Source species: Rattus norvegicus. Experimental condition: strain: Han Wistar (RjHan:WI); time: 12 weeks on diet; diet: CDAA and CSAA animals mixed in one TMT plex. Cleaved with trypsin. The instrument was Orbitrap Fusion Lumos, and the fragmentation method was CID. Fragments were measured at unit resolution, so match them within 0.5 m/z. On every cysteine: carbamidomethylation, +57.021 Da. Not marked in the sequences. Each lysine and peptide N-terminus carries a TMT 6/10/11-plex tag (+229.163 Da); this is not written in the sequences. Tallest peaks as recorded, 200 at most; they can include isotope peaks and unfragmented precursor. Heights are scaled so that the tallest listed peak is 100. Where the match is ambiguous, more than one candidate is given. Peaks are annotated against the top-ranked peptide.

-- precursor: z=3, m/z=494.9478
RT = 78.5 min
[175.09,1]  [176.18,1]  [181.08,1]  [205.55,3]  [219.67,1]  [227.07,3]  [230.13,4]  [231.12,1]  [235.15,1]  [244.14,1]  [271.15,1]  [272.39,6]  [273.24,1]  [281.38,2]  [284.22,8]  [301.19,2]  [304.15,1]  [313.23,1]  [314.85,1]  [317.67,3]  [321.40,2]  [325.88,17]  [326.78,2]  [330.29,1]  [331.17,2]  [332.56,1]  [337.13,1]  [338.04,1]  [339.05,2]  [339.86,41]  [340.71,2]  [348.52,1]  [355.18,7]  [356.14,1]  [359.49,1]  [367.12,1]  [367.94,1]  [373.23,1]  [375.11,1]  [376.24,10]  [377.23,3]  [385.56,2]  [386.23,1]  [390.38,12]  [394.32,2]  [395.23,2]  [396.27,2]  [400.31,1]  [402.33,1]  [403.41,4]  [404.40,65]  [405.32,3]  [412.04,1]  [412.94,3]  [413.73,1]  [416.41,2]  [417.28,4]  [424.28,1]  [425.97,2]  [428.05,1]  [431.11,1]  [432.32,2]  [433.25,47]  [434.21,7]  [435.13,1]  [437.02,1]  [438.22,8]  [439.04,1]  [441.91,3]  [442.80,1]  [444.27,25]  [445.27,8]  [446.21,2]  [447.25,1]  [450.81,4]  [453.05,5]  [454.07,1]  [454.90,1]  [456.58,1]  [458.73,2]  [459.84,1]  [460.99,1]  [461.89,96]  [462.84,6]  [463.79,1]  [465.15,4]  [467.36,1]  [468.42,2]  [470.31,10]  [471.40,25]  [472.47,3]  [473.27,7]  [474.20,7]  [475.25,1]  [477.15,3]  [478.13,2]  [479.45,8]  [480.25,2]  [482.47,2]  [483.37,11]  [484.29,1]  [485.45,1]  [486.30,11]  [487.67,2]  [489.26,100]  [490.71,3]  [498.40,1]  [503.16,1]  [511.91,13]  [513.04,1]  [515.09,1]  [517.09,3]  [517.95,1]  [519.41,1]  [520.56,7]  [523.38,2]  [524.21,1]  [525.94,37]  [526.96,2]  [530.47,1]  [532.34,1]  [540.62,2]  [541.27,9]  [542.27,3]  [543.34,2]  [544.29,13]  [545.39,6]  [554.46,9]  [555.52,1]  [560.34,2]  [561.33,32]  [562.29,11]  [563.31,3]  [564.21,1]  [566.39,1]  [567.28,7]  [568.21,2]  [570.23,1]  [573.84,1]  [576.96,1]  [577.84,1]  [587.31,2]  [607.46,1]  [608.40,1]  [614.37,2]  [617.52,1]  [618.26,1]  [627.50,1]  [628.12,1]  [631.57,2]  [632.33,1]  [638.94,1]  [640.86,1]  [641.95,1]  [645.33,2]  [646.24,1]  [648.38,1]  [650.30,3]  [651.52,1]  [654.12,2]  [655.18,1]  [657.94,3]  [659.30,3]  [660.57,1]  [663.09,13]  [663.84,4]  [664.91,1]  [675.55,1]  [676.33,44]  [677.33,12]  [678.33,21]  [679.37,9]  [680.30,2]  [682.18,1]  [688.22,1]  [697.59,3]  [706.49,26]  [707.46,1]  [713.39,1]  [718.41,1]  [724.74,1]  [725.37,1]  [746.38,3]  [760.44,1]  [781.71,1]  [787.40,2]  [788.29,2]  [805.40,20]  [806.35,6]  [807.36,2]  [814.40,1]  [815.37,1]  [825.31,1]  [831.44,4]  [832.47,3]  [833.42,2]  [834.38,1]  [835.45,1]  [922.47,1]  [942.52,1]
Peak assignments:
376.24 → y1 +K
433.25 → y2 +G
561.33 → y3 +Q
676.33 → y4 +D
805.40 → y5 +E
444.27 → b2 +TL
541.27 → b3 +P
678.33 → b4 +H
339.86 → b4++
404.40 → b5++ +E
461.89 → b6++ +D
525.94 → b7++ +Q
554.46 → b8++ +G
544.29 → y3-NH3
489.26 → precursor-H2O+++
377.23 → y1 13C
434.21 → y2 13C
445.27 → b2 13C
542.27 → b3 13C
545.39 → y3-NH3 13C
562.29 → y3 13C
677.33 → y4 13C
679.37 → b4 13C
806.35 → y5 13C
Likeliest peptide: TLPHEDQGK
How sure: 0.99
Precursor error: -1.9 ppm | Intensity explained: 58% | Cleavages seen: 7 of 8 | Measured neutral mass: 1481.822 Da | Peptide ends: one end was not made by the enzyme